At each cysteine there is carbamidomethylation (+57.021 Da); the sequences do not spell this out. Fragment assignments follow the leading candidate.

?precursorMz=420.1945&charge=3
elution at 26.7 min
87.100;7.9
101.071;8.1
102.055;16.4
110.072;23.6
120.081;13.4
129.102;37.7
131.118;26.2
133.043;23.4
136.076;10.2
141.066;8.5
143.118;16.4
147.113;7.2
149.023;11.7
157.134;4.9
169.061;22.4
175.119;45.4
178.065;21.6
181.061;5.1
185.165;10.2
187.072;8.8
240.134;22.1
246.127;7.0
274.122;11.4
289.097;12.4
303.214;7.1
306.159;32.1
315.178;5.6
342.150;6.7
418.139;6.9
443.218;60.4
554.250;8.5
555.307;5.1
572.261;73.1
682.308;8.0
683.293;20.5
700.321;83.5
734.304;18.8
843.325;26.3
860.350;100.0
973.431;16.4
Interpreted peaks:
- y1 +R, 175.12
- y2 +M, 306.16
- y3 +H, 443.22
- y4 +E, 572.26
- y5 +Q, 700.32
- y6 +C, 860.35
- y7 +L, 973.43
- b2 +EG, 187.07
- y4-H2O, 554.25
- y5-H2O, 682.31
- y5-NH3, 683.29
- y5-NH3 2+, 342.15
- y6-NH3, 843.33
- b2-H2O, 169.06
- a1, 102.06
- internal LC-CO, 246.13
- internal LC, 274.12
- internal CQ, 289.10
- internal CQE, 418.14
- imm(Q), 101.07
- imm(H), 110.07
- imm(C(cam)), 133.04
Possible identities:
1) EGVLCQEHMR - very high
Modified residues: only the fixed ones
Chemical formula: C50H83N17O17S2
Calculated mass: 1257.5594 Da
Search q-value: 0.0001
Source protein: Tr-type G domain-containing protein (A0A5K4F8X9)
Observed mass: 1257.562 Da

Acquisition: The sample comes from Schistosoma mansoni. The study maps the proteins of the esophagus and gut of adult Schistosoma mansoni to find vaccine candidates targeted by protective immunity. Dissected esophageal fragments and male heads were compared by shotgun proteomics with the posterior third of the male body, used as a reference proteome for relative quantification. Sample details: material: esophageal fragment; time: adult, 45 days after mouse infection. Protein cleavage by trypsin.